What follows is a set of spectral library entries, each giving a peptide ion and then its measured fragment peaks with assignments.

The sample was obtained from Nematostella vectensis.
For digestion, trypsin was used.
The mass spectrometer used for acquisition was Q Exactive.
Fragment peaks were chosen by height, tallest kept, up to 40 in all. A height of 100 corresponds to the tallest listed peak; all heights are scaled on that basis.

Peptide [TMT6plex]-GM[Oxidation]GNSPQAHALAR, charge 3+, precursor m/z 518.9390
	567.334 ... 100 [y5]
	110.071 ... 79 [imm(H)]
	638.370 ... 65 [y6]
	430.276 ... 59 [y4]
	175.118 ... 57 [y1]
	692.321 ... 55 [b5]
	541.291 ... 54 [b4-CH4SO]
	863.481 ... 53 [y8]
	628.323 ... 51 [b5-CH4SO]
	115.086 ... 36
	226.118 ... 34 [int. PQ]
	600.328 ... 30
	209.102 ... 27 [int. AH]
	766.428 ... 25 [y7]
	605.289 ... 25 [b4]
	828.444 ... 23
	674.310 ... 22 [b5-H2O]
	514.270 ... 21
	359.238 ... 21 [y3]
	610.312 ... 20
	434.226 ... 19 [b2]
	749.402 ... 18 [y7-NH3]
	230.169 ... 16 [intact tag]
	1490.796 ... 15
	427.248 ... 14 [b3-CH4SO]
	973.541 ... 14
	853.432 ... 13 [b7-CH4SO]
	583.301 ... 13
	246.155 ... 12 [y2]
	181.108 ... 11 [int. AH-CO]
	559.271 ... 11
	229.129 ... 11 [y2-NH3]
	1471.726 ... 10
	664.326 ... 10 [a5]
	158.092 ... 10 [y1-NH3]
	342.233 ... 9
	924.470 ... 8 [b8-CH4SO]
	496.269 ... 8
	287.190 ... 8 [b1]
	513.297 ... 7
Chance of being right: 99%

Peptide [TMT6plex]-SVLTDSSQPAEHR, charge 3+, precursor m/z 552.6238
	609.308 ... 100 [y5]
	529.353 ... 41 [b3]
	745.426 ... 36 [b5]
	1103.536 ... 35
	416.269 ... 34 [b2]
	312.176 ... 33 [y2]
	175.118 ... 29 [y1]
	101.071 ... 23 [imm(Q)]
	630.400 ... 18 [b4]
	612.389 ... 16 [b4-H2O]
	512.256 ... 15 [y4]
	940.471 ... 11
	832.458 ... 11 [b6]
	814.447 ... 9 [b6-H2O]
	1103.616 ... 9
	110.071 ... 9 [imm(H)]
	633.395 ... 8
	901.480 ... 8 [b7-H2O]
	720.340 ... 7 [y6-NH3]
	230.169 ... 7 [intact tag]
	441.219 ... 7 [y3]
	719.356 ... 6 [y6-H2O]
	727.415 ... 6 [b5-H2O]
	592.281 ... 6 [y5-NH3]
	175.070 ... 6 [int. SS]
	105.066 ... 5
	216.097 ... 5 [int. SQ]
	388.274 ... 5 [a2]
	919.489 ... 5 [b7]
	295.150 ... 5 [y2-NH3]
	286.102 ... 5
	771.350 ... 4
	252.145 ... 4
	824.398 ... 4 [y7]
	141.102 ... 4 [int. PA-CO]
	169.096 ... 4 [int. PA]
	737.367 ... 4 [y6]
	945.407 ... 4
	267.108 ... 3 [int. EH]
	501.358 ... 3 [a3]
Chance of being right: 99%

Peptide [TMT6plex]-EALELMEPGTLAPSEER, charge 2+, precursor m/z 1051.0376
	672.374 ... 100 [b4]
	1056.529 ... 97 [y10]
	359.211 ... 77 [b1]
	430.248 ... 68 [b2]
	175.118 ... 67 [y1]
	785.458 ... 66 [b5]
	1045.542 ... 63 [b7]
	230.169 ... 61 [intact tag]
	543.332 ... 49 [b3]
	304.160 ... 43 [y2]
	916.498 ... 38 [b6]
	331.217 ... 34 [a1]
	1943.942 ... 31
	617.287 ... 31 [y5]
	1559.738 ... 30
	1042.533 ... 25
	1743.853 ... 25
	1429.695 ... 21 [y13]
	1316.610 ... 21 [y12]
	600.261 ... 21 [y5-NH3]
	644.380 ... 18 [a4]
	1672.824 ... 18
	1185.575 ... 17 [y11]
	688.324 ... 16 [y6]
	402.254 ... 16 [a2]
	515.336 ... 15 [a3]
	140.047 ... 15
	987.512 ... 12
	176.159 ... 12
	1872.884 ... 11
	188.159 ... 11
	1558.720 ... 10
	557.254 ... 10
	376.275 ... 9
	120.081 ... 9
	757.465 ... 8 [a5]
	1926.905 ... 8
	307.105 ... 7
	1484.767 ... 7
	256.128 ... 7 [int. PGT]
Chance of being right: 99%

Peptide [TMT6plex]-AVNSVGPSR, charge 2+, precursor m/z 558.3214
	958.505 ... 100
	601.348 ... 42 [b4]
	230.169 ... 41 [intact tag]
	175.118 ... 36 [y1]
	757.437 ... 34 [b6]
	957.506 ... 31
	399.197 ... 30 [y4-NH3]
	301.206 ... 28 [b1]
	700.416 ... 24 [b5]
	1097.623 ... 24
	815.433 ... 21 [y8]
	342.176 ... 20 [y3-NH3]
	886.470 ... 20
	716.365 ... 16 [y7]
	514.317 ... 15 [b3]
	400.274 ... 15 [b2]
	672.421 ... 15 [a5]
	273.211 ... 14 [a1]
	416.223 ... 10 [y4]
	112.087 ... 10 [imm(R-NH3)]
	940.483 ... 9
	158.092 ... 9 [y1-NH3]
	404.243 ... 8
	573.353 ... 7 [a4]
	155.081 ... 7 [int. GP]
	602.322 ... 7 [y6]
	543.316 ... 7
	515.293 ... 6 [y5]
	682.406 ... 6 [b5-H2O]
	188.159 ... 6
	583.338 ... 6 [b4-H2O]
	372.279 ... 5 [a2]
	530.321 ... 5
	245.123 ... 5 [y2-NH3]
	176.159 ... 4
	202.118 ... 4
	242.113 ... 4 [int. GPS]
	699.338 ... 4 [y7-NH3]
	654.411 ... 4
	359.201 ... 4 [y3]
Chance of being right: 99%

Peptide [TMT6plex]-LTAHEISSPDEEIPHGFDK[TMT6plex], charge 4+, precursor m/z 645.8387
	781.437 ... 100 [b5]
	110.071 ... 97 [imm(H)]
	1290.714 ... 95
	652.395 ... 85 [b4]
	929.500 ... 72 [y6]
	515.337 ... 62 [b3]
	695.389 ... 44 [y4]
	832.448 ... 32 [y5]
	842.432 ... 30
	471.170 ... 28 [int. PDEE]
	376.274 ... 27 [y1]
	345.196 ... 26
	624.400 ... 22 [a4]
	175.118 ... 22
	230.169 ... 19 [intact tag]
	235.118 ... 18 [int. PH]
	102.055 ... 18 [imm(E)]
	946.531 ... 17
	753.443 ... 17 [a5]
	894.522 ... 15 [b6]
	342.128 ... 14 [int. PDE]
	213.086 ... 13 [int. PD]
	963.543 ... 12 [b7-H2O]
	911.491 ... 11 [y6-H2O]
	1050.574 ... 10 [b8-H2O]
	638.368 ... 10 [y3]
	444.300 ... 9 [b2]
	1133.589 ... 9
	276.165 ... 8
	1538.747 ... 8 [b12]
	1512.745 ... 8 [y11]
	1068.586 ... 7 [b8]
	207.123 ... 7 [int. PH-CO]
	981.550 ... 7 [b7]
	866.526 ... 7 [a6]
	1032.563 ... 7
	166.060 ... 6
	558.201 ... 6
	1042.585 ... 6 [y7]
	491.302 ... 6 [y2]
Chance of being right: 99%